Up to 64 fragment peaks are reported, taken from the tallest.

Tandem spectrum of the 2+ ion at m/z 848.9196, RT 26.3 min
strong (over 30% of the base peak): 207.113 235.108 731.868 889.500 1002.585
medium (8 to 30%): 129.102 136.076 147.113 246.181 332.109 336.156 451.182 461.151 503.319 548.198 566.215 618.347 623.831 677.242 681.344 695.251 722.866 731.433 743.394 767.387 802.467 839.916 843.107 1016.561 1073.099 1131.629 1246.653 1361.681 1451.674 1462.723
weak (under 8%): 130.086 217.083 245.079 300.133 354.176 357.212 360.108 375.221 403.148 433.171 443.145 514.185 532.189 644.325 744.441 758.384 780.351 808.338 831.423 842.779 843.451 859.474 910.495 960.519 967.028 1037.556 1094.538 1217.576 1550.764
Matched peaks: 147.11 y1+, 246.18 y2+, 375.22 y3+, 503.32 y4+, 618.35 y5+, 731.43 y6+, 802.47 y7+, 889.50 y8+, 1002.59 y9+, 1131.63 y10+, 1246.65 y11+, 623.83 y11++, 1361.68 y12+, 681.34 y12++, 1462.72 y13+, 731.87 y13++, 767.39 y14++, 235.11 b2+, 336.16 b3+, 451.18 b4+, 566.22 b5+, 695.25 b6+, 808.34 b7+, 129.10 y1-H2O+, 130.09 y1-NH3+, 357.21 y3-H2O+, 722.87 y13-H2O++, 758.38 y14-H2O++, 433.17 b4-H2O+, 548.20 b5-H2O+, 677.24 b6-H2O+, 207.11 a2+, 839.92 parent-H2O++, 217.08 internal-TD, 245.08 internal-DE, 332.11 internal-TDD, 403.15 internal-ATDD, 461.15 internal-TDDE, 136.08 immonium Y
Best match: YATDDEISAIDKEVK (near certain, 99%)
Modified residues: none; Calculated monoisotopic mass: 1695.8203 Da; Precursor mass error: +2.6 ppm; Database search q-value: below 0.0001; Order not shown by the fragments: none

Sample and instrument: Species listed for the study: Cellulophaga lytica and Pseudosulfitobacter pseudonitzschiae. Sample details: material: cells from agar colonies; medium: RMAR agar (1.2% agar). The peptides result from digestion with trypsin. Precursors were fragmented using HCD; instrument: Orbitrap Exploris 480.